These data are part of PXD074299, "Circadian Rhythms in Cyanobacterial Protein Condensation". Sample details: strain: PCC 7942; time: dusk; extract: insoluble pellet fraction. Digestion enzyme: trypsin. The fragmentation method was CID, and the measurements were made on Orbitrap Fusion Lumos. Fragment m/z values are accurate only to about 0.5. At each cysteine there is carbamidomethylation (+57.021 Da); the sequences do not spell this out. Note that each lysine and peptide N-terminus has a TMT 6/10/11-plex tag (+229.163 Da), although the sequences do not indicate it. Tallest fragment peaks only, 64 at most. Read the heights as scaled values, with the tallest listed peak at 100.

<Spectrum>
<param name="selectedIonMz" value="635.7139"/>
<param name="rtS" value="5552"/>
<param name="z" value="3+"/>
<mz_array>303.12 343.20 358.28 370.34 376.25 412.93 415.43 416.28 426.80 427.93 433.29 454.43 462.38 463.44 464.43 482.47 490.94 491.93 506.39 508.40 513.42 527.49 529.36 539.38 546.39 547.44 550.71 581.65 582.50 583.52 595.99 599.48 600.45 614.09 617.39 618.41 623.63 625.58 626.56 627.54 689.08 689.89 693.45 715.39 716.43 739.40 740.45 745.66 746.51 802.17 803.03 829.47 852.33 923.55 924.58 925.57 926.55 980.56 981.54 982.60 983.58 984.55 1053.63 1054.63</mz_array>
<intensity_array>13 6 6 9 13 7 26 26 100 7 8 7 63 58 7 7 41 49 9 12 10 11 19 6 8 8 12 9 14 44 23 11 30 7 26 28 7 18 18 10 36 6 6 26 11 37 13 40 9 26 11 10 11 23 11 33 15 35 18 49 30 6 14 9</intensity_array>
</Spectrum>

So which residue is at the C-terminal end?
Arginine, i.e. R.

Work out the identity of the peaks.
303.12 (y2) | 416.28 (y3) | 529.36 (y4) | 715.39 (y5) | 925.57 (y7) | 982.60 (y8) | 491.93 (y8^2+) | 1053.63 (y9) | 527.49 (y9^2+) | 358.28 (b1) | 739.40 (b5) | 426.80 (b6^2+) | 923.55 (b7) | 462.38 (b7^2+) | 980.56 (b8) | 490.94 (b8^2+) | 539.38 (b9^2+) | 595.99 (b10^2+) | 689.08 (b11^2+) | 745.66 (b12^2+) | 802.17 (b13^2+) | 716.43 (y5 isotope) | 740.45 (b5 isotope) | 924.58 (b7 isotope) | 926.55 (y7 isotope) | 981.54 (b8 isotope) | 983.58 (y8 isotope) | 1054.63 (y9 isotope)

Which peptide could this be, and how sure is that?
QGPINLAGPIWLLQR - high, 99%

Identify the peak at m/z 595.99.
The peak at m/z 595.99 belongs to b10^2+, i.e. the first 10 residues (QGPINLAGPI), charge 2+.

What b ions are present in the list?
b1, b5, b6, b7, b8, b9, b10, b11, b12 and b13.

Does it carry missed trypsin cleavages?
No.

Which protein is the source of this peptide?
Sulfate adenylyltransferase (sat, Q31RJ2), residues 152 to 166.